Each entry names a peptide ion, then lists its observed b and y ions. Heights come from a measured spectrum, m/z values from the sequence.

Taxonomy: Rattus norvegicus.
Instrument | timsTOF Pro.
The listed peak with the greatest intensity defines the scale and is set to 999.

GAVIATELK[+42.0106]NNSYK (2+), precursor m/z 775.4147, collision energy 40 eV
228.134 | 900 b3
310.176 | 143 y2
341.218 | 363 b4
397.208 | 399 y3
412.255 | 600 b5
511.251 | 587 y4
513.303 | 255 b6
625.294 | 515 y5
642.346 | 202 b7
755.430 | 999 b8
795.400 | 278 y6
908.484 | 623 y7
925.535 | 175 b9
1037.526 | 430 y8
1039.578 | 179 b10
1138.574 | 350 y9
1153.621 | 260 b11
1209.611 | 524 y10
1322.695 | 430 y11

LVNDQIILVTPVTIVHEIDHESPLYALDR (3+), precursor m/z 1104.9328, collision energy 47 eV
442.230 | 828 b4
570.288 | 219 b5
683.372 | 999 b6
796.456 | 457 b7
909.540 | 676 b8
1008.609 | 457 b9
1102.571 | 419 y19 2+
1109.656 | 466 b10
1153.095 | 666 y20 2+
1202.629 | 542 y21 2+
1315.628 | 400 y11
1315.713 | 390 y23 2+

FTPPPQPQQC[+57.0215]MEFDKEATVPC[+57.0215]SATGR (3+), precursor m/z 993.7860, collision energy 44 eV
574.772 | 999 y11 2+
651.288 | 605 y6
668.340 | 414 b6
748.341 | 504 y7
847.409 | 494 y8
1317.591 | 424 y23 2+
1366.117 | 414 y24 2+

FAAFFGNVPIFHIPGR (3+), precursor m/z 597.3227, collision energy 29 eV
219.113 | 522 b2
329.193 | 415 y3
437.218 | 241 b4
442.277 | 415 y4
468.774 | 999 y8 2+
603.841 | 671 y11 2+
677.375 | 963 y12 2+
726.405 | 108 y6
750.909 | 348 y13 2+
755.351 | 261 b7
786.428 | 369 y14 2+
839.489 | 159 y7
854.420 | 323 b8
936.541 | 374 y8
1035.610 | 364 y9

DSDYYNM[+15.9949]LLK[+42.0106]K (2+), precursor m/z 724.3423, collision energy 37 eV
317.218 | 899 y2
318.093 | 999 b3
430.302 | 909 y3
481.157 | 529 b4
543.386 | 949 y4
690.422 | 769 y5
758.263 | 899 b6
804.465 | 829 y6
905.298 | 110 b7
967.528 | 669 y7
1130.591 | 639 y8
1131.466 | 629 b9
1245.618 | 470 y9

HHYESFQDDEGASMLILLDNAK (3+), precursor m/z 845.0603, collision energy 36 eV
447.220 | 495 y4
560.304 | 796 y5
567.231 | 274 b4
623.347 | 513 y12 2+
644.747 | 752 b10 2+
654.263 | 769 b5
673.258 | 504 b11 2+
673.388 | 592 y6
708.776 | 742 b12 2+
752.292 | 999 b13 2+
786.472 | 707 y7
817.812 | 742 b14 2+
874.354 | 575 b15 2+
899.556 | 212 y8
929.390 | 504 b7
930.896 | 672 b16 2+
987.439 | 592 b17 2+
1030.597 | 460 y9
1048.496 | 601 y19 2+
1117.629 | 274 y10
1245.687 | 212 y12

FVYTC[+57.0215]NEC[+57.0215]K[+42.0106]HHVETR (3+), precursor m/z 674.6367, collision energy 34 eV
247.144 | 85 b2
276.167 | 68 y2
321.172 | 43 y5 2+
389.701 | 29 y6 2+
405.209 | 68 y3
410.207 | 72 b3
474.754 | 13 y7 2+
504.278 | 141 y4
511.255 | 114 b4
554.769 | 92 y8 2+
619.291 | 70 y9 2+
641.337 | 231 y5
671.286 | 29 b5
676.312 | 181 y10 2+
756.328 | 392 y11 2+
759.816 | 32 b11 2+
778.395 | 115 y6
785.329 | 19 b6
806.851 | 568 y12 2+
809.350 | 10 b12 2+
873.872 | 35 b13 2+
888.383 | 999 y13 2+
914.371 | 16 b7
924.396 | 50 b14 2+
937.917 | 102 y14 2+
948.501 | 42 y7
1074.402 | 21 b8
1108.532 | 60 y8
1237.574 | 16 y9
1244.507 | 13 b9
1351.617 | 9 y10
1511.648 | 9 y11

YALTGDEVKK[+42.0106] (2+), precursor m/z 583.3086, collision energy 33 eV
189.123 | 132 y1
235.108 | 168 b2
317.218 | 247 y2
348.192 | 103 b3
416.287 | 132 y3
449.239 | 38 b4
506.261 | 87 b5
545.329 | 157 y4
621.288 | 62 b6
660.356 | 149 y5
717.378 | 589 y6
750.330 | 72 b7
818.425 | 999 y7
849.399 | 85 b8
931.509 | 354 y8
1002.547 | 198 y9